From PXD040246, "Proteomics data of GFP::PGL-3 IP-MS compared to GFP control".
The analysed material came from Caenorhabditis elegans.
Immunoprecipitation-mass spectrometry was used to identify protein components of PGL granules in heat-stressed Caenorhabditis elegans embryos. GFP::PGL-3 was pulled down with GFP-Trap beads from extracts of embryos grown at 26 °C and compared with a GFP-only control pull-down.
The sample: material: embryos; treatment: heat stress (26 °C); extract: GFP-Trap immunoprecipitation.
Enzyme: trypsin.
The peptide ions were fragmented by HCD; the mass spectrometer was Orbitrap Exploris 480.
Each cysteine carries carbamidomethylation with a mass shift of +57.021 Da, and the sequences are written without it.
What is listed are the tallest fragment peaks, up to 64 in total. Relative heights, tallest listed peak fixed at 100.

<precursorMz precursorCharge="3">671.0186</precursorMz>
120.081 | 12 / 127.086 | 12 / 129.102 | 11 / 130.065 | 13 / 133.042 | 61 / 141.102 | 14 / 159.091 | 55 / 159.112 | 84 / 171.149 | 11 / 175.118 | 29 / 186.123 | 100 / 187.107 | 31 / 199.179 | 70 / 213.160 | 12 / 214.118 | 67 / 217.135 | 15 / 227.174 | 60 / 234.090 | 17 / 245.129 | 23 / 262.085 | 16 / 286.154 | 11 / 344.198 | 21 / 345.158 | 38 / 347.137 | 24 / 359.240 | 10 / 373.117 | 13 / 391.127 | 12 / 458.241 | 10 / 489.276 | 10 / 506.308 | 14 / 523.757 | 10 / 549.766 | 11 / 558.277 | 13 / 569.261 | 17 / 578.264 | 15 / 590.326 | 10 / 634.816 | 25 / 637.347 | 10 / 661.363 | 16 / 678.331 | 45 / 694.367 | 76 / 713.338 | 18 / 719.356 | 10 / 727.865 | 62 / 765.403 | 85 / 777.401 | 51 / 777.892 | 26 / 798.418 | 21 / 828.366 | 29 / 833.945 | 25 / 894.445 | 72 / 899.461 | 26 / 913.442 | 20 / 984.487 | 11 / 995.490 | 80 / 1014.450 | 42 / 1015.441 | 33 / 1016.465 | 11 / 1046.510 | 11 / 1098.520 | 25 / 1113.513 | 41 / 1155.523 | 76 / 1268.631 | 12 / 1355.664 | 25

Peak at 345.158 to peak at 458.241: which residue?
A difference of 113.083 is observed; it matches leucine or isoleucine (L/I), residue mass 113.084.

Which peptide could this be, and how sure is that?
NVMLVVSGLNADHATSVQR
ID confidence: 0.99

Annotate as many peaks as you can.
y1+ at 175.118; a2+ at 186.123; b2+ at 214.118; y2-NH3+ at 286.154; int. VML at 344.198; b3+ at 345.158; b4+ at 458.241; y4+ at 489.276; y10++ at 549.766; y5+ at 590.326; y12++ at 634.816; y6+ at 661.363; y13++ at 678.331; y14-NH3++ at 719.356; y14++ at 727.865; y15++ at 777.401; y7+ at 798.418; y16++ at 833.945; y17++ at 899.461; y8+ at 913.442; y9+ at 984.487; y10+ at 1098.520; y12+ at 1268.631; y13+ at 1355.664

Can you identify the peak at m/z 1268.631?
The signal at m/z 1268.631 corresponds to y12+, namely the last 12 residues (GLNADHATSVQR), charge 1+.

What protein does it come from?
Translation initiation factor eIF2B subunit epsilon (eif-2bepsilon, Q18994), residues 67 to 85.

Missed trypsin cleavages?
None present.